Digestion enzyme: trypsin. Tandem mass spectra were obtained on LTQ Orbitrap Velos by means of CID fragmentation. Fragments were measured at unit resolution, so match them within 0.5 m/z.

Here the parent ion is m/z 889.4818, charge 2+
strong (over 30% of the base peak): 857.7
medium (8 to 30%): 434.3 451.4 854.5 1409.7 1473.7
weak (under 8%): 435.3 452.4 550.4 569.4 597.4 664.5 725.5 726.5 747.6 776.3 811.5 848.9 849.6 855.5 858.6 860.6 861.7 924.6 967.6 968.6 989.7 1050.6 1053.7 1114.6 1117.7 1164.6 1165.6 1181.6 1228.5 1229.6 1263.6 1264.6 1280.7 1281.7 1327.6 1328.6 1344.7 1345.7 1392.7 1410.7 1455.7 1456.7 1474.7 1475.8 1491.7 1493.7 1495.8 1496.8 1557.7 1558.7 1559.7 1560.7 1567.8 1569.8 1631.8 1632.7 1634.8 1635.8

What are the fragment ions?
y(1) +K(itraq8) 451.4
y(2) +V 550.4
y(3) +N 664.5
y(4) +M(ox) 811.5
y(5) +L 924.6
y(6) +E 1053.7
y(8) +YQ 1344.7
b(1) +(itraq8)-E 434.3
b(2) +Y 597.4
b(3) +Q 725.5
b(4) +E 854.5
b(5) +L 967.6
b(6) +M(ox) 1114.6
b(7) +N 1228.5
b(8) +V 1327.6
y(7)-NH3 1164.6
a(2) 569.4
b(1)+i 435.3
y(1)+i 452.4
b(3)+i 726.5
b(4)+i 855.5
b(5)+i 968.6
y(7)-NH3+i 1165.6
b(7)+i 1229.6
b(8)+i 1328.6
y(8)+i 1345.7

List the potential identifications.
  (itraq8)-EYQELM(ox)NVK(itraq8) | firm